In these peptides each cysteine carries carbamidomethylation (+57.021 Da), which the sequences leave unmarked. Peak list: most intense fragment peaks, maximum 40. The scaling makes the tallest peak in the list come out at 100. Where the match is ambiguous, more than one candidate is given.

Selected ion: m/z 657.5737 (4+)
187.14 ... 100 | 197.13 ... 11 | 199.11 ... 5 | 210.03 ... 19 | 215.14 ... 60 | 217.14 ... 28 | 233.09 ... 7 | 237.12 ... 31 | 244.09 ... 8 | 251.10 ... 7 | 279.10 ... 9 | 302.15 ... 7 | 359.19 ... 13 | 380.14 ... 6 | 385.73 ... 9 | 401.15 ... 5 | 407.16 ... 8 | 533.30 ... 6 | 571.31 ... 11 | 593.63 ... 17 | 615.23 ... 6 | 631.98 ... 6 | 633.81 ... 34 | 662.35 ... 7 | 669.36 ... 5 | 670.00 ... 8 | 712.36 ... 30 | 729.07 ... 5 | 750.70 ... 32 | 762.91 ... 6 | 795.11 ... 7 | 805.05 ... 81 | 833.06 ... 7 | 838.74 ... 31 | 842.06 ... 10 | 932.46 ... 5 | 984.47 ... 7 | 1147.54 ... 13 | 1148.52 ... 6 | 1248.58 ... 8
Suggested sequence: LTYDQLDQLRDWMMRETISGR
Conf.: 90%
Mods: none | Precursor mass error: +1.0 ppm | Share of listed intensity explained: 69% | Bond coverage: 9 of 20 | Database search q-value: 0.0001 | Protein match: Uncharacterized protein (LtaPh_3642500, A0A640KVA3) | Organism: Leishmania tarentolae | Measured neutral mass: 2626.266 Da | Order not shown by the fragments: Q5-L6, Q8-D11, W12-R15, T17-R21
Interpreted peaks:
187.14 ... 100 (a2+) | 197.13 ... 11 (b2-H2O+) | 199.11 ... 5 (none) | 210.03 ... 19 (none) | 215.14 ... 60 (b2+) | 217.14 ... 28 (none) | 233.09 ... 7 (none) | 237.12 ... 31 (none) | 244.09 ... 8 (internal-DQ) | 251.10 ... 7 (internal-YD-CO) | 279.10 ... 9 (internal-YD) | 302.15 ... 7 (y3-NH3+) | 359.19 ... 13 (internal-TISG) | 380.14 ... 6 (none) | 385.73 ... 9 (none) | 401.15 ... 5 (none) | 407.16 ... 8 (internal-YDQ) | 533.30 ... 6 (y5+) | 571.31 ... 11 (none) | 593.63 ... 17 (y14+++) | 615.23 ... 6 (none) | 631.98 ... 6 (y15+++) | 633.81 ... 34 (y10++) | 662.35 ... 7 (y6+) | 669.36 ... 5 (none) | 670.00 ... 8 (none) | 712.36 ... 30 (y17+++) | 729.07 ... 5 (none) | 750.70 ... 32 (y18+++) | 762.91 ... 6 (none) | 795.11 ... 7 (none) | 805.05 ... 81 (y19+++) | 833.06 ... 7 (none) | 838.74 ... 31 (y20+++) | 842.06 ... 10 (none) | 932.46 ... 5 (y8-NH3+) | 984.47 ... 7 (none) | 1147.54 ... 13 (none) | 1148.52 ... 6 (none) | 1248.58 ... 8 (none)

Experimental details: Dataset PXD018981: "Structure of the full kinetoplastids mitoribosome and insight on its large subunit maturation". Species listed for the study: Leishmania tarentolae and Trypanosoma cruzi cruzi. The enzyme used for digestion was trypsin. The mass spectrometer used was Q Exactive, with HCD as the fragmentation method.